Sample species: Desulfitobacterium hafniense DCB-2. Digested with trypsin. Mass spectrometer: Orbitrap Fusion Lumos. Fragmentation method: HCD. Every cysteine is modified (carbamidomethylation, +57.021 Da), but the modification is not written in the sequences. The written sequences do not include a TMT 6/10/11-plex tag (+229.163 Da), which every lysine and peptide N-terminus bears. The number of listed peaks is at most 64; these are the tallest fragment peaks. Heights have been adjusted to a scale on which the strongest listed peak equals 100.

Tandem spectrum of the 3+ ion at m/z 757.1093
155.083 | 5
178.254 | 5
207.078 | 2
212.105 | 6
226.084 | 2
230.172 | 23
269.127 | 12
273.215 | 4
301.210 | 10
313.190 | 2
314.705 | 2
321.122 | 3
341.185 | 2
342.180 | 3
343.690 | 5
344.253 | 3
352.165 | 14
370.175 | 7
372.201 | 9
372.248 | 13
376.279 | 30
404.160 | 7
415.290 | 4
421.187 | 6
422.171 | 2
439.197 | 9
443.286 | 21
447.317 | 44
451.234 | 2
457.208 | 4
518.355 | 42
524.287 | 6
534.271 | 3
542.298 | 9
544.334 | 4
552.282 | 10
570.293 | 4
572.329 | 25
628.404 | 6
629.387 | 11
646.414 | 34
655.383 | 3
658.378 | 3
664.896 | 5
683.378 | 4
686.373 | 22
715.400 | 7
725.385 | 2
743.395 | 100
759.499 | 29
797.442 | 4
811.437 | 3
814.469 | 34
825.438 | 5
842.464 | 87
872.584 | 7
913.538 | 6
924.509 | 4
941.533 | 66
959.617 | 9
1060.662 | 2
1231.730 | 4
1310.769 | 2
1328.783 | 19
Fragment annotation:
| m/z | ion |
|---|---|
| 155.083 | internal PG |
| 212.105 | internal PGG |
| 230.172 | whole tag |
| 269.127 | internal PGGG |
| 273.215 | a1 |
| 301.210 | b1 |
| 313.190 | internal LQA |
| 344.253 | a2 |
| 370.175 | internal PGGGT |
| 372.248 | b2 |
| 376.279 | y1 |
| 415.290 | a3 |
| 443.286 | b3 |
| 447.317 | y2 |
| 457.208 | internal PGGGTS |
| 518.355 | y3 |
| 544.334 | a4 |
| 572.329 | b4 |
| 628.404 | y4-H2O |
| 629.387 | y4-NH3 |
| 646.414 | y4 |
| 658.378 | a5 |
| 664.896 | y12++ |
| 686.373 | b5 |
| 715.400 | a6 |
| 725.385 | b6-H2O |
| 743.395 | b6 |
| 759.499 | y5 |
| 814.469 | a7 |
| 825.438 | b7-NH3 |
| 842.464 | b7 |
| 872.584 | y6 |
| 913.538 | a8 |
| 924.509 | b8-NH3 |
| 941.533 | b8 |
| 959.617 | y7 |
| 1060.662 | y8 |
| 1231.730 | y11 |
| 1310.769 | y12-H2O |
| 1328.783 | y12 |
Best match: AAAENGVVPGGGTSLLQAAK
Confidence: 99%
Formula: C93[13C]8H171N25[15N]2O31 | Theoretical neutral mass: 2268.2843 Da | Precursor mass error: +9.6 ppm | Cleavages seen: 17 of 19 | Taxon: Desulfitobacterium hafniense | Observed mass: 2268.306 Da